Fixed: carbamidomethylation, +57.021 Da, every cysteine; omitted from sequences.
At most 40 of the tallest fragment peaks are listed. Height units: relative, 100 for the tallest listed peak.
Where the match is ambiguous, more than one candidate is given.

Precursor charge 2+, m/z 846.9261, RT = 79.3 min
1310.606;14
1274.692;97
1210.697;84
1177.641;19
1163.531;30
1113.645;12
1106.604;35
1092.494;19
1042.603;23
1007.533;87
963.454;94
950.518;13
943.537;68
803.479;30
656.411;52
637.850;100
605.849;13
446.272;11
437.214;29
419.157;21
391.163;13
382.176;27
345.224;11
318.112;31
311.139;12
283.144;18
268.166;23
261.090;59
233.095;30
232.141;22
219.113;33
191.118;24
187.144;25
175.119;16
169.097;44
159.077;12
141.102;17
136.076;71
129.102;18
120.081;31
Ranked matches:
  MEGTPAVGM(ox)FPLTLGR	high, 99%
Mods: oxidation on M9
Theoretical neutral mass: 1691.8375 Da
Precursor error: +0.1 ppm
Bonds covered: 13 of 15
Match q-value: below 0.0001
Source protein: N-acetylmuramoyl-L-alanine amidase (pglyrp2, A0A8P4G1N3)
Residues: 143-158
Protein's organism: Dicentrarchus labrax
Explained peaks: y12(2+) 637.850; y12 1274.692; y9 1007.533; y12-64 1210.697; y9-64 943.537; b2 261.090; y6 656.411; int. PA 169.097; y10 1106.604; immonium F 120.081; b3 318.112; y7 803.479; a2 233.095; y10-64 1042.603; int. PAV 268.166; y2 232.141; b4 419.157; y11 1177.641; int. PA-28 141.102; y1 175.119; a4 391.163; y12-64(2+) 605.849; y8 950.518; y11-64 1113.645; int. GT 159.077; y3 345.224; y4 446.272

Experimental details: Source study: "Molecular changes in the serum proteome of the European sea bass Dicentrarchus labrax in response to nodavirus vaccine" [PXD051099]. This sample is of Dicentrarchus labrax origin. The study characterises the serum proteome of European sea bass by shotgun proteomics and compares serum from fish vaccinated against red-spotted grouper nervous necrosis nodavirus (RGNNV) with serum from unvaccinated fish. Recorded for this sample: material: blood serum. Enzyme used for proteolysis: trypsin. What were the spectra measured on? Orbitrap Exploris 480.